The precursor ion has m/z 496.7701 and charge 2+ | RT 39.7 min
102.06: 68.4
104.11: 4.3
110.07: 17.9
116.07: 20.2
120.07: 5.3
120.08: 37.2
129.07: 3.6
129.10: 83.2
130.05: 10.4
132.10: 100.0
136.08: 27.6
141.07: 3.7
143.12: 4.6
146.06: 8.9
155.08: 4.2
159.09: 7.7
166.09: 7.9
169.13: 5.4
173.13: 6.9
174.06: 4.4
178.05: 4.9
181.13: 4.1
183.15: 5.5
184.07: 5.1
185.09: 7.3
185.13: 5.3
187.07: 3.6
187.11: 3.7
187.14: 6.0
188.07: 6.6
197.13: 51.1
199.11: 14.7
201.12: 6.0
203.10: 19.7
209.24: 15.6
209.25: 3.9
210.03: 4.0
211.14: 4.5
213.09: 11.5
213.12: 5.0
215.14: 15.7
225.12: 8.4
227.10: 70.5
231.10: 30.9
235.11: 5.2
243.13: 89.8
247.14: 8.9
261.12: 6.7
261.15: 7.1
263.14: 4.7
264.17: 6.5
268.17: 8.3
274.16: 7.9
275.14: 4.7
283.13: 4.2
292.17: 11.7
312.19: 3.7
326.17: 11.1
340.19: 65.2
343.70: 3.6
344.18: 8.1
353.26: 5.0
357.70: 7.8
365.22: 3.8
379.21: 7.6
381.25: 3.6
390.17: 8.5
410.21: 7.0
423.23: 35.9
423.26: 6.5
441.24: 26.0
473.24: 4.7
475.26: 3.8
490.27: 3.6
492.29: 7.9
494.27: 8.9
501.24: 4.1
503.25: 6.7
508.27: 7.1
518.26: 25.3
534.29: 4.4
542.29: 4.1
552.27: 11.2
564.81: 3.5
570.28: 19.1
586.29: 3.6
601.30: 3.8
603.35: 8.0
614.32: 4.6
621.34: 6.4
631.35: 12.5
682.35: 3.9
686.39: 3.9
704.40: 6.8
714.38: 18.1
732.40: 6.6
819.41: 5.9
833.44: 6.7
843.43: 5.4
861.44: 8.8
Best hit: KYPELTEL, 99%
Calculated mass: 991.5226 Da; Share of listed intensity explained: 43%; Cleavages seen: 5 of 7; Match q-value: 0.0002; Precursor neutral mass: 991.526 Da; Order not fixed by the main ion series: K1-Y2, P3-E4
Peak annotations: 102.06 E immonium, 132.10 y1, 136.08 Y immonium, 243.13 y2-H2O, 261.15 y2, 264.17 a2, 274.16 b2-H2O, 275.14 b2-NH3, 292.17 b2, 340.19 int. PEL, 344.18 y3-H2O, 357.70 b6-H2O^2+, 390.17 int. YPE, 441.24 int. PELT, 490.27 a4, 501.24 b4-NH3, 503.25 int. YPEL, 518.26 b4, 570.28 int. PELTE, 603.35 a5, 614.32 b5-NH3, 631.35 b5, 704.40 a6, 714.38 b6-H2O, 732.40 b6, 833.44 a7, 843.43 b7-H2O, 861.44 b7

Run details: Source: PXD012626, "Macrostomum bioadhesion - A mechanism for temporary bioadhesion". Sampled organism(s): Macrostomum lignano. Digestion: Lys-N. Acquisition: HCD on Q Exactive.